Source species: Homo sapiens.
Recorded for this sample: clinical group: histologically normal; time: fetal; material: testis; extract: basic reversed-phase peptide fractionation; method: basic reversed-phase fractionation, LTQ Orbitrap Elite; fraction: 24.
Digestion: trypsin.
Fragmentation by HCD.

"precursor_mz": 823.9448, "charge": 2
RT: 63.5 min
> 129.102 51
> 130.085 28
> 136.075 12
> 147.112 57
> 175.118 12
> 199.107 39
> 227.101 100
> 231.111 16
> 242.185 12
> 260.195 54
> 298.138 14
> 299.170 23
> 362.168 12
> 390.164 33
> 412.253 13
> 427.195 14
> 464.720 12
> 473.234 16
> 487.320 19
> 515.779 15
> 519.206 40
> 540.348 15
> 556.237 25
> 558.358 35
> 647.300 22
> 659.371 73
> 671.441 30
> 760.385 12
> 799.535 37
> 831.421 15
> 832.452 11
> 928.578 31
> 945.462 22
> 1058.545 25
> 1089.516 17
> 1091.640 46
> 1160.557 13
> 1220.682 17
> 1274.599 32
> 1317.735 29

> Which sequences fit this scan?
[Gln->pyro-Glu]-QFAPEYEKIANILK [secure]

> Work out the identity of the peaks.
y1-H2O	129.10
y1-NH3	130.09
Y immonium	136.08
y1	147.11
int(PE-CO)	199.11
int(PE)	227.10
a2	231.11
y2-H2O	242.19
y2	260.20
int(APE)	298.14
int(IAN)	299.17
int(PEY)	390.16
int(IANI)	412.25
b4	427.20
y4	487.32
int(PEYE)	519.21
b5	556.24
y5	558.36
int(PEYEK)	647.30
y11 2+	659.37
y6	671.44
int(PEYEKI)	760.39
y7	799.54
y8	928.58
b9	1089.52
y9	1091.64
b10	1160.56
y10	1220.68
b11	1274.60
y11	1317.74

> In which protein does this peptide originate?
Protein disulfide-isomerase A4 (PDIA4, P13667), residues 96 to 109.

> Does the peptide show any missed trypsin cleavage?
Missed cleavage count: 1; located after K8.

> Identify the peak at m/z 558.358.
The peak at m/z 558.358 comes from y5, that is, the last 5 residues (ANILK), charge 1+.